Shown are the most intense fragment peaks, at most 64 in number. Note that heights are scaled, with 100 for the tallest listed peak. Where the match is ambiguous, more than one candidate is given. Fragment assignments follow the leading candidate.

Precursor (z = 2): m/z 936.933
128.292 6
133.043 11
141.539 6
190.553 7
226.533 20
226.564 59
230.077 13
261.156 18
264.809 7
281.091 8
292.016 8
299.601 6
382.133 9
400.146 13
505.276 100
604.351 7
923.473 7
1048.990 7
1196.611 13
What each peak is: 261.156 y(2)+ +NK; 505.276 y(4)+ +PF; 604.351 y(5)+ +V; 230.077 b(2)+ +DN; 133.043 immonium C(cam)
Candidate: DNC[Carbamidomethyl]TWGTTVYAVPFNK
P(correct): 0.90
Other possibilities: none
Elemental formula: C84H121N21O26S | Calculated monoisotopic mass: 1871.8512 Da | Explained intensity: 46% | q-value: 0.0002 | Precursor neutral mass: 1871.851 Da | Residues whose order the peaks leave open: D1-N2, C3-A11, P13-F14, N15-K16

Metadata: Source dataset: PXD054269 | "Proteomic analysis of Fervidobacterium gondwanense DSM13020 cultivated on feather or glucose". Species: Fervidobacterium gondwanense DSM 13020. Recorded for this sample: strain: DSM 13020; genome: CP126501. Proteins were subjected to digestion with trypsin. The instrument used was Orbitrap Exploris 480.